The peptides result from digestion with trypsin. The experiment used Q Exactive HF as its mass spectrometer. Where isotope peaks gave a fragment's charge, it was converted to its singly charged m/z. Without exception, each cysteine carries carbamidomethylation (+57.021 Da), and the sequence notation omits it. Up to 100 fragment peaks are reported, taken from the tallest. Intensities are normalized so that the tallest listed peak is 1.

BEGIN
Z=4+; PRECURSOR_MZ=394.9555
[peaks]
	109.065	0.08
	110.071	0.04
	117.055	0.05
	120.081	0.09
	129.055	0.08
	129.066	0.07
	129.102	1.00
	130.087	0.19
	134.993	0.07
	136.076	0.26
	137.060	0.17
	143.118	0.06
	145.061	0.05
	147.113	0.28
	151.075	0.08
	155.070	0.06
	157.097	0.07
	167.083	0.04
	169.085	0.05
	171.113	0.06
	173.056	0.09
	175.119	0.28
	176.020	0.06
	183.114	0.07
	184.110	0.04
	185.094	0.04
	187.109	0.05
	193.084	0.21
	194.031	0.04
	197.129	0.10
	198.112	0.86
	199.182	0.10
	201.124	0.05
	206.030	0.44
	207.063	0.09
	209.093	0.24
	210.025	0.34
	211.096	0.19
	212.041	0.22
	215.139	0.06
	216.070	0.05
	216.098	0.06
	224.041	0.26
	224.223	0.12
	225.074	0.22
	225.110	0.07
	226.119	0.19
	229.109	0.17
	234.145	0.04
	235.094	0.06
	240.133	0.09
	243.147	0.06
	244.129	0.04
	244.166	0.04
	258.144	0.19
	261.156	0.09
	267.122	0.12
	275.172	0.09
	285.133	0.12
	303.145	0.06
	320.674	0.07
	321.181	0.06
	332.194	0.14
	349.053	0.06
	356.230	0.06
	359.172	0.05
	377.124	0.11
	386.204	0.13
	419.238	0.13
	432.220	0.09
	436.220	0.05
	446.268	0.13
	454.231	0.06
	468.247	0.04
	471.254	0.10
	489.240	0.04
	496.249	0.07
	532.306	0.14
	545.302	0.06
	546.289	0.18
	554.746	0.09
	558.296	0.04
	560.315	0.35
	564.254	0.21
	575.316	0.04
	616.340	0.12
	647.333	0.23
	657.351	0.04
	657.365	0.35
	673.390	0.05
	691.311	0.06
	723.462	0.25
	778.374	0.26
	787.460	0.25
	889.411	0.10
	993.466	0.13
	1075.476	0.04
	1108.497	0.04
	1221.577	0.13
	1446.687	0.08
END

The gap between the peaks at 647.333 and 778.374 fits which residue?
The gap is 131.041, which matches methionine (M), residue mass 131.040.

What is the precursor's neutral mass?
1575.793 Da; that is (m/z − 1.00728) times 4.

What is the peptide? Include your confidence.
INKLDSQMDKEQK
Match probability: 0.99
Lower-ranked matches: none found

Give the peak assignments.
mz,ion
129.102,y1-18
130.087,y1-17
147.113,y1
258.144,y2-17
275.172,y2
356.230,b3
386.204,y3-18
532.306,y4
554.746,y9^2
647.333,y5
778.374,y6
889.411,y7-17
993.466,y8
1108.497,y9
1221.577,y10
1446.687,y12-17

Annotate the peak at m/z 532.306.
For m/z 532.306, the assignment is y4: the last 4 residues (KEQK), charge 1+.

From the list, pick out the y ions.
y1, y2, y4, y5, y6, y8, y9 and y10.